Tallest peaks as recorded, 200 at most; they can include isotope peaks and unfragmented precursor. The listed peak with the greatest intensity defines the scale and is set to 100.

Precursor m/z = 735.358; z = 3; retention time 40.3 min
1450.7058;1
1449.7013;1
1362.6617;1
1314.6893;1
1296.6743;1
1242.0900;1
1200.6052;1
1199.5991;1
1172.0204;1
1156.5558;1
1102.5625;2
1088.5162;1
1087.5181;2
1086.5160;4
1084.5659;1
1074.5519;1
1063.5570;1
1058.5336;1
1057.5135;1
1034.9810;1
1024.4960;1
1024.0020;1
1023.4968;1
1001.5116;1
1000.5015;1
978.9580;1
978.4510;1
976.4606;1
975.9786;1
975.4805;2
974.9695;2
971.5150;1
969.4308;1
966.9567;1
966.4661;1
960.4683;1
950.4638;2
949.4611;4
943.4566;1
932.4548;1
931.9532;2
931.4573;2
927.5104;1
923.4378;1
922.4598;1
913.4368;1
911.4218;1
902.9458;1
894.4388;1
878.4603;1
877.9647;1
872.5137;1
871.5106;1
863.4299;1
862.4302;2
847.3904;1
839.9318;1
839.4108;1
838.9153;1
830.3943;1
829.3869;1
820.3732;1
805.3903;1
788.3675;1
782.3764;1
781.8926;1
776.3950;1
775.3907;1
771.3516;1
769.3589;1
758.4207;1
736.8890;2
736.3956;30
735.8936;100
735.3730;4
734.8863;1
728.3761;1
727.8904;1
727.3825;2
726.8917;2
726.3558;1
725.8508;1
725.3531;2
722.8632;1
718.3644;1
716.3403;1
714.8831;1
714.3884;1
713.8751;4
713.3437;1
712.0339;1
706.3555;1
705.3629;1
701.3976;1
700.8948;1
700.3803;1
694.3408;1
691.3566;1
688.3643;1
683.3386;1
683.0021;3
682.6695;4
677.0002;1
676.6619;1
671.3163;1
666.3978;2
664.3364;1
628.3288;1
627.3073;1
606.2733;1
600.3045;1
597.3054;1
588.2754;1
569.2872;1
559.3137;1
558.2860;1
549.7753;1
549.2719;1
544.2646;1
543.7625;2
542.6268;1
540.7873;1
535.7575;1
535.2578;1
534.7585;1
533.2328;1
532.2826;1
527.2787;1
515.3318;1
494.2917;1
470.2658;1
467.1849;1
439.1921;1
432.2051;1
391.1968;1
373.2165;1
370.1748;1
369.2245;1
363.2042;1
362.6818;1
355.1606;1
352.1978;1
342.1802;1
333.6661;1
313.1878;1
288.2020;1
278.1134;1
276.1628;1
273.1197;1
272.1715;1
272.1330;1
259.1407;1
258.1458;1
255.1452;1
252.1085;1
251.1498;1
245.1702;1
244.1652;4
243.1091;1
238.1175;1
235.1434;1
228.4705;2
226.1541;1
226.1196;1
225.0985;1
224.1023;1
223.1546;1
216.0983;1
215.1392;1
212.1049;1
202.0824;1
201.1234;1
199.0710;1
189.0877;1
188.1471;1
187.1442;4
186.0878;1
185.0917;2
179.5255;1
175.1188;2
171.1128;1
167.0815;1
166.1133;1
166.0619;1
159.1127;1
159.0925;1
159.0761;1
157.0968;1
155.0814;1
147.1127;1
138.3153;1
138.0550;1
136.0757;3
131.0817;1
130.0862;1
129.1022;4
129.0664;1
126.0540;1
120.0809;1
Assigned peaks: 175.1188 y_1, 272.1715 y_2, 373.2165 y_3, 559.3137 y_5, 688.3643 y_6, 775.3907 y_7, 862.4302 y_8, 949.4611 y_9, 1086.5160 y_10, 543.7625 y_10^2, 1199.5991 y_11, 600.3045 y_11^2, 1362.6617 y_12, 1449.7013 y_13, 725.3531 y_13^2, 781.8926 y_14^2, 838.9153 y_15^2, 902.9458 y_16^2, 931.4573 y_17^2, 974.9695 y_18^2, 1023.4968 y_19^2, 682.6695 y_19^3, 159.0761 b_2, 255.1452 y_2-17, 534.7585 y_10-18^2, 716.3403 y_13-18^2, 830.3943 y_15-17^2, 894.4388 y_16-17^2, 966.4661 y_18-17^2, 238.1175 b_3-18, 131.0817 a_2, 273.1197 internal SGQ, 370.1748 internal PSGQ, 136.0757 immonium Y, 535.2578 y_10-18^2 M+1, 535.7575 y_10-18^2 M+2, 544.2646 y_10^2 M+1, 683.0021 y_19^3 M+1, 683.3386 y_19^3 M+2, 725.8508 y_13^2 M+1, 726.3558 y_13^2 M+2, 776.3950 y_7 M+1, 839.4108 y_15^2 M+1, 863.4299 y_8 M+1, 931.9532 y_17^2 M+1, 932.4548 y_17^2 M+2, 950.4638 y_9 M+1, 1024.0020 y_19^2 M+1, 1024.4960 y_19^2 M+2, 1087.5181 y_10 M+1, 1088.5162 y_10 M+2, 1200.6052 y_11 M+1, 1450.7058 y_13 M+1
Best match: ASPSGQNISYIHSSSESVTPR (0.99)
Matched intensity: 21%
Backbone bonds with an ion: 18 of 20
Measured neutral mass: 2203.052 Da
Stretches of unproven order: A1-S2, S17-V18

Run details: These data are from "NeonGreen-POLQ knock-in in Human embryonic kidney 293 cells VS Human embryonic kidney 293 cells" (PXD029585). Species: Homo sapiens. Pull-down of endogenously NeonGreen-tagged DNA polymerase theta (Polθ) from nuclear extracts of HEK-293T knock-in cells to identify its binding partners, compared with the same beads incubated in extracts of untagged parental HEK cells. The study addresses how Polθ repairs DNA double-strand breaks in mitosis and interacts with homologous recombination proteins; three independent experiments were analysed. Recorded for this sample: strain: HEK-293T; material: nuclear extract; extract: mNeonGreen-Trap immunoprecipitation. Digestion of the proteins employed trypsin. The peptide ions were fragmented by HCD; the mass spectrometer was Orbitrap Exploris 480.